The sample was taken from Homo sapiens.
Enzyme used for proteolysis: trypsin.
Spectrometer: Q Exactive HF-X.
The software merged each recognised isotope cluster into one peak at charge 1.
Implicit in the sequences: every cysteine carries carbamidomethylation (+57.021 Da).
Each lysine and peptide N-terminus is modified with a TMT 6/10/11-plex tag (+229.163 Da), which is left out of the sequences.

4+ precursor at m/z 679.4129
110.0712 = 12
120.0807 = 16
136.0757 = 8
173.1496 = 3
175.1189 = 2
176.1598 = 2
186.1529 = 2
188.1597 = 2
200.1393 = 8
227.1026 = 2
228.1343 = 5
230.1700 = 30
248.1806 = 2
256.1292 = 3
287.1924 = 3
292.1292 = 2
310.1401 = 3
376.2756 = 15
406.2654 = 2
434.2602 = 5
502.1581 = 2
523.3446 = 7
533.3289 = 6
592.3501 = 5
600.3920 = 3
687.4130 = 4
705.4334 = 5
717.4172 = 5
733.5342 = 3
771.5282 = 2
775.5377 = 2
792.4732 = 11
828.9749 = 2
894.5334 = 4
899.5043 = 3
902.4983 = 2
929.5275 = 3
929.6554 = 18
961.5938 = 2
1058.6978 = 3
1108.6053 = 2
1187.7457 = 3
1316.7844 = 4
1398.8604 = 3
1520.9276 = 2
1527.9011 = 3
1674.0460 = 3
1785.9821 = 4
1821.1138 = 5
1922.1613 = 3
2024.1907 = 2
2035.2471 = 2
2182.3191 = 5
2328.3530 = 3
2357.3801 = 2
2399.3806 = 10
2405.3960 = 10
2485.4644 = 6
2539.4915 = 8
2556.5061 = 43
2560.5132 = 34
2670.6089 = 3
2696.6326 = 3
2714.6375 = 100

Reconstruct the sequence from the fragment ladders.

The 4+ precursor at m/z 679.4129 corresponds to a neutral mass of 2713.622 Da.

y ladder (C-terminus first), start = water + proton (19.018):
y1 376.2756: +357.2578 = K(+229.16)
y2 733.5342: +357.2586 = K(+229.16)
y4 929.6554: +196.1212 = a gap, perhaps P + V
y5 1058.6978: +129.0424 = E
y6 1187.7457: +129.0479 = E
y7 1316.7844: +129.0387 = E
y8 1674.0460: +357.2616 = K(+229.16)
y9 1821.1138: +147.0678 = F
y10 1922.1613: +101.0475 = T
y11 2035.2471: +113.0858 = L/I
y12 2182.3191: +147.0720 = F
From the last y ion to the intact peptide (MH+): 532.31 = a gap, perhaps M(+15.99) + R, after taking off the terminal +229.16

b ions: N-terminus first, starting mass one proton (1.007):
b1 287.1924: +286.1851 = G with the terminal +229.16
b2 434.2602: +147.0678 = F
b3 533.3289: +99.0687 = V
b(n) 894.5334: +361.2045 = an unresolved gap
b(n) 1398.8604: +504.3270 = a gap, perhaps F + K(+229.16)
b(n) 1527.9011: +129.0407 = E
b(n) 1785.9821: +258.0810 = a mass that would fit E + E

Partial sequence: GFVFLTFKEEE[gap 196.1212]KK. Mass does not tell L from I, so L stands for either.

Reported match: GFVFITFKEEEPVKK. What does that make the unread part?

Gap 196.1212 -> PV (196.121)
The whole peptide comes to 2713.623 Da, against 2713.622 measured.

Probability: 0.99
Matched peaks: 120.08 -> imm. F; 230.17 -> tag ion; 287.19 -> b1+; 376.28 -> y1+; 406.27 -> a2+; 434.26 -> b2+; 533.33 -> b3+; 733.53 -> y2+; 828.97 -> b10++; 894.53 -> b6+; 929.66 -> y4+; 961.59 -> y10++; 1058.70 -> y5+; 1187.75 -> y6+; 1316.78 -> y7+; 1398.86 -> b8+; 1527.90 -> b9+; 1674.05 -> y8+; 1785.98 -> b11+; 1821.11 -> y9+; 1922.16 -> y10+; 2035.25 -> y11+; 2182.32 -> y12+; 2714.64 -> prec+